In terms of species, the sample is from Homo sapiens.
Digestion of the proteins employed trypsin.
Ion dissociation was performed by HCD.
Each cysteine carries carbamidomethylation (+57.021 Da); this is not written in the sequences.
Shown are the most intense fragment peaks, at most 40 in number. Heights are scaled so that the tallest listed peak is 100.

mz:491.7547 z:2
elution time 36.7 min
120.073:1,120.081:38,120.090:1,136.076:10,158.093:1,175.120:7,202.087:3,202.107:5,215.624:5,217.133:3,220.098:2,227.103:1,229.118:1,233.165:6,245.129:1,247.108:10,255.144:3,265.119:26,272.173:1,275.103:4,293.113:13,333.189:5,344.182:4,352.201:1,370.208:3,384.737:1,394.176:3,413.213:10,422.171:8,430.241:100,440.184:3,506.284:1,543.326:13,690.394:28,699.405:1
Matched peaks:
y(4) 430.24
F immonium 120.08
y(6) 690.39
a(2) 265.12
y(5) 543.33
b(2) 293.11
Y immonium 136.08
y(4)-NH3 413.21
b(3)-H2O 422.17
y(1) 175.12
y(4)++ 215.62
y(3) 333.19
b(2)-H2O 275.10
b(3) 440.18
y(1)-NH3 158.09
Peptide: EYFIPGTR
Confidence in the match: confident
Also possible: none in contention
Mods: none
Chemical formula: C46H67N11O13
Matched intensity: 84%
Protein match: Transport and Golgi organization protein 1 homolog (MIA3, Q5JRA6)
Position in protein: 1852-1859
Organism: Homo sapiens
Residues whose order the peaks leave open: E1-Y2, G6-T7